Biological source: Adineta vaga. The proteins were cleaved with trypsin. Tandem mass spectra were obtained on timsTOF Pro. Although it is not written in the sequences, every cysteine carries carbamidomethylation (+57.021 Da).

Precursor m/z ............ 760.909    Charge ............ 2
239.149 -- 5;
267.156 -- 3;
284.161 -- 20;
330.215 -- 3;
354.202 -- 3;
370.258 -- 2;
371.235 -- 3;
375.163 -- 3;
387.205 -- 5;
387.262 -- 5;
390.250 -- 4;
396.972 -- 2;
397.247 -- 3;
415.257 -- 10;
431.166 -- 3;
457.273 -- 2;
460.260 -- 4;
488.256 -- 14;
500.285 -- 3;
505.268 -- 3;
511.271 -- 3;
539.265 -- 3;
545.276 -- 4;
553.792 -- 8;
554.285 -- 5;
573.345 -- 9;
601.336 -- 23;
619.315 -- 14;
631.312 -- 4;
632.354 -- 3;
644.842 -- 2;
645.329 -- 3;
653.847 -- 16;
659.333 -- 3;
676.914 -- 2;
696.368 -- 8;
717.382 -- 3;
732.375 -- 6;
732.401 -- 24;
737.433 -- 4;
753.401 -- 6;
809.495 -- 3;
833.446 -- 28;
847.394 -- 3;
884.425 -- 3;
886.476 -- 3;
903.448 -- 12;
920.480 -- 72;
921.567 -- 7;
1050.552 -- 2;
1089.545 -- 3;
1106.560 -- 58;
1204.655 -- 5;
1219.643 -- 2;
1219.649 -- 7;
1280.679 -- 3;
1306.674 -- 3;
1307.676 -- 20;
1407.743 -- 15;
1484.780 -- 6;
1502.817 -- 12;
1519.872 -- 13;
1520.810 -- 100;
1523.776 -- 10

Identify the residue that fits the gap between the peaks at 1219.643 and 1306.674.
That is a gap of 87.031, so it matches serine (S) (residue mass 87.032).

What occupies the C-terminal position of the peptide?
Residue: arginine (R).

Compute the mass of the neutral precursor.
Subtract 1.00728 from the m/z and multiply the result by 2: 1519.803 Da.

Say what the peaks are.
390.250 (y3 +SKR), 505.268 (y4 +D), 619.315 (y5 +N), 732.401 (y6 +L), 833.446 (y7 +T), 920.480 (y8 +S), 1106.560 (y9 +W), 553.792 (y9++), 1219.643 (y10 +L), 1306.674 (y11 +S), 653.847 (y11++), 1407.743 (y12 +T), 415.257 (b4), 601.336 (b5 +W), 488.256 (y4-NH3), 903.448 (y8-NH3), 1089.545 (y9-NH3), 545.276 (y9-NH3++), 644.842 (y11-H2O++), 645.329 (y11-NH3++), 284.161 (b3-H2O), 397.247 (b4-H2O), 387.262 (a4), 1520.810 (precursor), 387.205 (internal-SLW)

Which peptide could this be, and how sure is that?
LTSLWSTLNDSKR (near certain, 99%)

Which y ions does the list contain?
y3, y4, y5, y6, y7, y8, y9, y10, y11 and y12.

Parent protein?
TOG domain-containing protein (XAT740_LOCUS32295, A0A815IIE7, Adineta ricciae), residues 482 to 494.